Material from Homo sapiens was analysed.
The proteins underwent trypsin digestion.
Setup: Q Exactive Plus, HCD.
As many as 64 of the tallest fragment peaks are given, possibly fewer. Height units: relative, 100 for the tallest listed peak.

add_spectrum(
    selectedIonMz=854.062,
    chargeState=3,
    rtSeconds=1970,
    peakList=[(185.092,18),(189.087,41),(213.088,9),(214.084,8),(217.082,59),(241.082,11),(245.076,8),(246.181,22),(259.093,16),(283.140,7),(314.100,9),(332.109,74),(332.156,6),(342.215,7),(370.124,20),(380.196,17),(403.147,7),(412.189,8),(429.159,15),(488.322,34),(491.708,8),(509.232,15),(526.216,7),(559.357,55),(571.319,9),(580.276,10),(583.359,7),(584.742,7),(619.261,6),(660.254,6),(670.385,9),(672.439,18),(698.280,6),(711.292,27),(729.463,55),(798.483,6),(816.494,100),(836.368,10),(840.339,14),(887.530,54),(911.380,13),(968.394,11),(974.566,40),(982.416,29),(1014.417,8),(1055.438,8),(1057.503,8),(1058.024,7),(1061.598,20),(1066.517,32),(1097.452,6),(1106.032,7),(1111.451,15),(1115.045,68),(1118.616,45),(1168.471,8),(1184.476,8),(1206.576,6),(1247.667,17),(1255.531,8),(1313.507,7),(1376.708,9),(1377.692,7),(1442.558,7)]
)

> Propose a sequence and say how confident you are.
SEDPPGQEAGSEEEGSSASGLAK[+114.0429]VK
Probability: 99%

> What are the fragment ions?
{"185.092": "internal DP-CO", "189.087": "a2", "213.088": "internal DP", "217.082": "b2", "241.082": "internal EE-H2O", "245.076": "internal ED", "246.181": "y2", "259.093": "internal EE", "283.140": "internal PGQ", "314.100": "b3-H2O", "332.109": "b3", "342.215": "internal K[+114.0429]V", "380.196": "internal PPGQ", "403.147": "internal GSEE", "429.159": "b4", "488.322": "y3", "526.216": "b5", "559.357": "y4", "580.276": "internal PPGQEA", "672.439": "y5", "711.292": "b7", "729.463": "y6", "798.483": "y7-H2O", "816.494": "y7", "840.339": "b8", "887.530": "y8", "911.380": "b9", "968.394": "b10", "974.566": "y9", "1055.438": "b11", "1057.503": "y21-H2O^2+", "1061.598": "y10", "1066.517": "y21^2+", "1106.032": "y22-H2O^2+", "1115.045": "y22^2+", "1118.616": "y11", "1184.476": "b12", "1247.667": "y12", "1313.507": "b13", "1376.708": "y13", "1442.558": "b14"}

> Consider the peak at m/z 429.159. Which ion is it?
The peak at m/z 429.159 is assigned to b4, which represents the first 4 residues (SEDP), charge 1+.